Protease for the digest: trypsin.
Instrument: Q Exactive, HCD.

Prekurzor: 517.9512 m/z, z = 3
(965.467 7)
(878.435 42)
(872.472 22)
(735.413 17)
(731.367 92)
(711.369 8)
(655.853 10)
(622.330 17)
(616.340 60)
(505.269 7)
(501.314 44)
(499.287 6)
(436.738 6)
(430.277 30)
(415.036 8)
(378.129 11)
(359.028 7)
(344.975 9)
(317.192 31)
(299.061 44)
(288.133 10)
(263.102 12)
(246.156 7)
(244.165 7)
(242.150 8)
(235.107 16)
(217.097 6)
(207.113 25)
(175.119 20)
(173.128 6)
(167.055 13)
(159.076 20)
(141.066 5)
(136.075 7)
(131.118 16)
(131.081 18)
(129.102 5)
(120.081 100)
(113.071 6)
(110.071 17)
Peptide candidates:
- LQSLTHHISNVFR [firm]
Cleavages seen: 6 of 12
Neutral mass: 1550.832 Da
Order not shown by the fragments: L1-Q2, S3-T5, S9-F12
Peak annotations:
(965.467 7) unknown
(878.435 42) unknown
(872.472 22) y7
(735.413 17) y6
(731.367 92) unknown
(711.369 8) y12-NH3++
(655.853 10) y11++
(622.330 17) y5
(616.340 60) unknown
(505.269 7) y8++
(501.314 44) unknown
(499.287 6) unknown
(436.738 6) y7++
(430.277 30) unknown
(415.036 8) unknown
(378.129 11) unknown
(359.028 7) unknown
(344.975 9) unknown
(317.192 31) unknown
(299.061 44) unknown
(288.133 10) unknown
(263.102 12) unknown
(246.156 7) unknown
(244.165 7) unknown
(242.150 8) b2
(235.107 16) unknown
(217.097 6) unknown
(207.113 25) unknown
(175.119 20) y1
(173.128 6) unknown
(167.055 13) unknown
(159.076 20) unknown
(141.066 5) unknown
(136.075 7) unknown
(131.118 16) unknown
(131.081 18) unknown
(129.102 5) unknown
(120.081 100) F immonium
(113.071 6) unknown
(110.071 17) H immonium